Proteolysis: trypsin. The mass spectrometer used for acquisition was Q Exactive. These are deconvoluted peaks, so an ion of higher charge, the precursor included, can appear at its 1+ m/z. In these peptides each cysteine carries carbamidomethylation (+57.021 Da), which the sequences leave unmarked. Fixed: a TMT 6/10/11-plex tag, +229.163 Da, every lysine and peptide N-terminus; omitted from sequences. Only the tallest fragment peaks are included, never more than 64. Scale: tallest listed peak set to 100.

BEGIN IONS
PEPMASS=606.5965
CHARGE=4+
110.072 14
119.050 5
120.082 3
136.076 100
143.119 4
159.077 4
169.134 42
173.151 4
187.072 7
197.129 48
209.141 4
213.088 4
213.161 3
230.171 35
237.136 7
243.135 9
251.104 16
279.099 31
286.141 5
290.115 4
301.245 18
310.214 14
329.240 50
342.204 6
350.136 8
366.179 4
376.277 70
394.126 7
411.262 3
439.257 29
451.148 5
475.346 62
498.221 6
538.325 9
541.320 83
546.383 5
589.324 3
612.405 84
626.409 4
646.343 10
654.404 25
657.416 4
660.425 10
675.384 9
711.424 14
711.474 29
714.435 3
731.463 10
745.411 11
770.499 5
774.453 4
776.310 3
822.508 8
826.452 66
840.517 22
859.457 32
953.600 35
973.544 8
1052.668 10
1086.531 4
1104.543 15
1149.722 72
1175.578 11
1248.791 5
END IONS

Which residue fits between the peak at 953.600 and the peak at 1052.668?
The gap amounts to 99.068; the matching residue is valine (V) at residue mass 99.068.

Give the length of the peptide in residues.
18 residues.

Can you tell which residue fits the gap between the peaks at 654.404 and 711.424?
Gap: 57.020 | Match: glycine (G) | Residue mass: 57.021

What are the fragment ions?
immonium H 110.072
immonium Y 136.076
internal DA-CO 159.077
internal VP-CO 169.134
internal DA 187.072
internal VP 197.129
internal VH-CO 209.141
internal PD 213.088
internal VI 213.161
cleaved tag 230.171
internal VH 237.136
internal IE 243.135
internal DY-CO 251.104
internal DY 279.099
internal DIG 286.141
a1+ 301.245
internal PVI 310.214
b1+ 329.240
internal VIE 342.204
internal YDA 350.136
internal EVH 366.179
y1+ 376.277
internal DYD 394.126
internal PVIE 439.257
internal GDYD 451.148
y2+ 475.346
internal PDIGD 498.221
internal PVIEV 538.325
b3+ 541.320
y3+ 612.405
a4+ 626.409
b4+ 654.404
internal PVIEVH 675.384
b5+ 711.424
y4+ 711.474
y5-H2O+ 822.508
b6+ 826.452
y5+ 840.517
y6+ 953.600
y7+ 1052.668
b8-H2O+ 1086.531
b8+ 1104.543
y8+ 1149.722
b9+ 1175.578
y9+ 1248.791

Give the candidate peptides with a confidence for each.
- VPDIGDYDAVPVIEVHVK 99%

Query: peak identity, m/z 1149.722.
You are looking at y8+ at m/z 1149.722, which corresponds to the last 8 residues (PVIEVHVK), charge 1+.

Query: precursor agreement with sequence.
The computed m/z is 606.5951; the error is therefore +2.3 ppm.